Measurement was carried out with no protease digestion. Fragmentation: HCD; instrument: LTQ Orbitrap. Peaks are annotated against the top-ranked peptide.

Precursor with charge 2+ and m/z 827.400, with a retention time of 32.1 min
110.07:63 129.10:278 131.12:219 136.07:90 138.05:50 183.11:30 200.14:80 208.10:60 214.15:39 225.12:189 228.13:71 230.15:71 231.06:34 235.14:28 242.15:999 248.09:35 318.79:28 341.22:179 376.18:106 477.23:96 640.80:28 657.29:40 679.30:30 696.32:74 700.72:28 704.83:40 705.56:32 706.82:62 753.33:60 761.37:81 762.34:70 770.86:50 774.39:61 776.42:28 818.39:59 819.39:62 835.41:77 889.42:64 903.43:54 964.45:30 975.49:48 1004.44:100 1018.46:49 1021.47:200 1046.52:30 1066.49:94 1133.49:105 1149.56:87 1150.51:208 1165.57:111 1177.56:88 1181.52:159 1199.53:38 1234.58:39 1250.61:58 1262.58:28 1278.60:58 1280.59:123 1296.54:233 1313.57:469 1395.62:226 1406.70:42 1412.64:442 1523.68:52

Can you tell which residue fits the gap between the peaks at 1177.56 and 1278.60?
Between the peaks lies a gap of 101.04, matching threonine (T), for which the residue mass is 101.05.

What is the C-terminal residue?
The residue is asparagine (N).

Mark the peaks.
248.09 -> y2; 376.18 -> y3; 477.23 -> y4; 679.30 -> y6; 835.41 -> y7; 964.45 -> y8; 1021.47 -> y9; 1150.51 -> y10; 1313.57 -> y11; 657.29 -> y11^2; 1412.64 -> y12; 706.82 -> y12^2; 770.86 -> y13^2; 242.15 -> b2; 341.22 -> b3; 819.39 -> b7; 975.49 -> b8; 1046.52 -> b9; 1177.56 -> b10; 1278.60 -> b11; 1406.70 -> b12; 761.37 -> b13^2; 231.06 -> y2-17; 1004.44 -> y9-17; 1133.49 -> y10-17; 1296.54 -> y11-17; 1395.62 -> y12-17; 1523.68 -> y13-17; 762.34 -> y13-17^2; 225.12 -> b2-17; 214.15 -> a2; 1149.56 -> a10; 1250.61 -> a11; 818.39 -> precursor-18^2; 200.14 -> int QV-28; 228.13 -> int QV; 230.15 -> int TK; 136.07 -> Imm-Y

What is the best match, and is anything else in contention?
IQVYEGERAMTKDN
Confidence: almost certain, 99%
Alternatives: none

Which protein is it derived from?
Heat shock 70 kDa protein 1-like (HSPA1L, P34931), residues 442 to 455 (other genes whose proteins hold it: 3).

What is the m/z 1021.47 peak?
The peak at m/z 1021.47 belongs to y9, i.e. the last 9 residues (GERAMTKDN), charge 1+.